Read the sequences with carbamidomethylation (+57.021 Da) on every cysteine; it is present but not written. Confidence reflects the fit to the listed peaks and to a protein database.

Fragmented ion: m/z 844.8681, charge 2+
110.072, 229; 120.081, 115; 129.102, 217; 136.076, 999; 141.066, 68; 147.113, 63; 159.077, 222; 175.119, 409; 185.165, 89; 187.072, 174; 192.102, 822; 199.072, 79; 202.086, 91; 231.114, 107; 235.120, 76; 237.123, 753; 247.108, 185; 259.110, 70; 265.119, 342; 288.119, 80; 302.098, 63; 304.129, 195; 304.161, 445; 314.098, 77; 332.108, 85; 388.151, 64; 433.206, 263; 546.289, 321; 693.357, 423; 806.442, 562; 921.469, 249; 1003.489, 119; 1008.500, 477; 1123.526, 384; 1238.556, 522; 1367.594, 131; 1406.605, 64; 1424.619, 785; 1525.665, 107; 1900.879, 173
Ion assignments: 136.08 imm. Y | 1424.62 y12 | 237.12 a2 | 806.44 y6 | 1238.56 y10 | 1008.50 y8 | 304.16 y2 | 693.36 y5 | 175.12 y1 | 1123.53 y9 | 265.12 b2 | 546.29 y4 | 433.21 y3 | 921.47 y7 | 159.08 internal-TG | 304.13 b3-18 | 247.11 b2-18 | 187.07 internal-GE | 1367.59 y11 | 120.08 imm. F | 1525.67 y13 | 288.12 internal-TGE | 141.07 internal-TG-18 | 1406.61 y12-18 | 302.10 internal-GED
Likeliest peptide: YTGEDDSDLFLEER
Estimated confidence: very high, 99%
Mods: none | Molecular formula: C72H105N17O30 | Matched intensity: 78% | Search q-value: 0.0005 | Protein: Exportin-1 (LOC118265323, A0A0S2MU13) | Protein's organism: Spodoptera frugiperda | Measured neutral mass: 1687.722 Da | Specificity: one end was not made by the enzyme

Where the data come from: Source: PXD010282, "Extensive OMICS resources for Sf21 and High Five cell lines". Species in the dataset: Spodoptera frugiperda and Trichoplusia ni. The sample: strain: Sf21; material: cells; extract: tryptic peptides, high pH reversed-phase prefractionated; method: MaxQuant Andromeda peak list, HCD FTMS. Protein cleavage by trypsin. Fragment m/z values are singly charged equivalents where a charge could be assigned, and as recorded otherwise.